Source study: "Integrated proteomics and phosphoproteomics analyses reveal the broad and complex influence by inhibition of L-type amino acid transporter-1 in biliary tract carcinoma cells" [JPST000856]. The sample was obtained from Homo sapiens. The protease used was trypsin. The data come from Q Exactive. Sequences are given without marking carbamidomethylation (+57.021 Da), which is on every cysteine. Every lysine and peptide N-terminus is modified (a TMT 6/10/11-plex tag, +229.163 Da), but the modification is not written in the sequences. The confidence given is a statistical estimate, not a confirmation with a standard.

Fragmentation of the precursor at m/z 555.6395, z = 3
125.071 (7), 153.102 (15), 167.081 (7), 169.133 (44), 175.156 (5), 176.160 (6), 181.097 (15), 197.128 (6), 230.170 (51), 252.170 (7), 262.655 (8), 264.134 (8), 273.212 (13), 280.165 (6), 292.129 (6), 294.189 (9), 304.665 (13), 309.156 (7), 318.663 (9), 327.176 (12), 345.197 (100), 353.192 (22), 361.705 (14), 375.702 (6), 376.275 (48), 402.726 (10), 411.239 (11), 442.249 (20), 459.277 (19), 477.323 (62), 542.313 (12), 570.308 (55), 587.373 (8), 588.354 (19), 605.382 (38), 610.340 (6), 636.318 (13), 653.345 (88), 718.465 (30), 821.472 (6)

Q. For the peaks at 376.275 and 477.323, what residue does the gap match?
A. The two peaks differ by 101.048; this matches threonine (T), residue mass 101.048.

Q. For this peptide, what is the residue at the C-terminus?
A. It is lysine (K).

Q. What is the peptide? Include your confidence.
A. DPQT[Phospho]PVLQTK
Conf.: almost certain

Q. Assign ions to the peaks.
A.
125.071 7 unassigned
153.102 15 unassigned
167.081 7 unassigned
169.133 44 int(PV-CO)
175.156 5 unassigned
176.160 6 unassigned
181.097 15 unassigned
197.128 6 int(PV)
230.170 51 tag ion
252.170 7 unassigned
262.655 8 unassigned
264.134 8 unassigned
273.212 13 unassigned
280.165 6 unassigned
292.129 6 unassigned
294.189 9 y3-H2O^2
304.665 13 unassigned
309.156 7 unassigned
318.663 9 unassigned
327.176 12 unassigned
345.197 100 b1
353.192 22 unassigned
361.705 14 unassigned
375.702 6 unassigned
376.275 48 y1
402.726 10 unassigned
411.239 11 unassigned
442.249 20 b2
459.277 19 unassigned
477.323 62 y2
542.313 12 a3
570.308 55 b3
587.373 8 y3-H2O
588.354 19 y3-NH3
605.382 38 y3
610.340 6 unassigned
636.318 13 unassigned
653.345 88 b4-H3PO4
718.465 30 y4
821.472 6 unassigned

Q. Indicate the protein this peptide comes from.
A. Targeting protein for Xklp2 (TPX2, Q9ULW0), residues 366 to 375.

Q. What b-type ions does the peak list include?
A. b1, b2 and b3.

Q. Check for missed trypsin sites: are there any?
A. No missed cleavages.